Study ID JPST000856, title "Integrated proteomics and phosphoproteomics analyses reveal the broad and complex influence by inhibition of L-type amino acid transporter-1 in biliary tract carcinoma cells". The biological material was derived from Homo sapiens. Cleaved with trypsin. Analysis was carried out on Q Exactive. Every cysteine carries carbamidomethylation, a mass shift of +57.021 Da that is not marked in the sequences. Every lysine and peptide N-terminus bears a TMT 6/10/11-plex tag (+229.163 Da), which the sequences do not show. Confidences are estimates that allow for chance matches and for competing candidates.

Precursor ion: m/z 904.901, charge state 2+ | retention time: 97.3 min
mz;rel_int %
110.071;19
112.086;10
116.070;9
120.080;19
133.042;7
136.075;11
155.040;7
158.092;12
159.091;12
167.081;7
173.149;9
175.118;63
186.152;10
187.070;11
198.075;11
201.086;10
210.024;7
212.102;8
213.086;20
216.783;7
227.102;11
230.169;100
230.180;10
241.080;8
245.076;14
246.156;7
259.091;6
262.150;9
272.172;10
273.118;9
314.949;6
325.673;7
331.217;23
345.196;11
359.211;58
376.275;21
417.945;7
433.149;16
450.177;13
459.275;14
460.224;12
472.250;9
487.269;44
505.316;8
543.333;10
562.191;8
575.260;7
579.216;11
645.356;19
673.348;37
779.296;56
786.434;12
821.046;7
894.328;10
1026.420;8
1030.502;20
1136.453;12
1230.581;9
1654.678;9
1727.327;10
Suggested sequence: EQWIQ(deam)DAEECDR
How sure: 0.99
Mods: deamidation on Q5
Molecular formula: C72[13C]4H114N19[15N]O29S
Matched intensity: 66%
From protein: Pre-mRNA-processing factor 6 (PRPF6, O94906)
Location: 504-515
Observed mass: 1807.787 Da
Stretches of unproven order: A7-E8, C10-D11
Matched peaks: 112.086 -> R-NH3 immonium | 133.042 -> C(cam) immonium | 158.092 -> y1-NH3 | 159.091 -> W immonium | 175.118 -> y1 | 187.070 -> int(DA) | 201.086 -> int(AE) | 230.169 -> intact tag | 241.080 -> int(EE-H2O) | 245.076 -> int(Q(deam)D) | 259.091 -> int(EE) | 273.118 -> y2-NH3 | 331.217 -> a1 | 359.211 -> b1 | 433.149 -> y3-NH3 | 450.177 -> y3 | 459.275 -> a2 | 487.269 -> b2 | 562.191 -> y4-NH3 | 579.216 -> y4 | 645.356 -> a3 | 673.348 -> b3 | 779.296 -> y6 | 786.434 -> b4 | 894.328 -> y7 | 1030.502 -> b6 | 1136.453 -> y9 | 1230.581 -> b8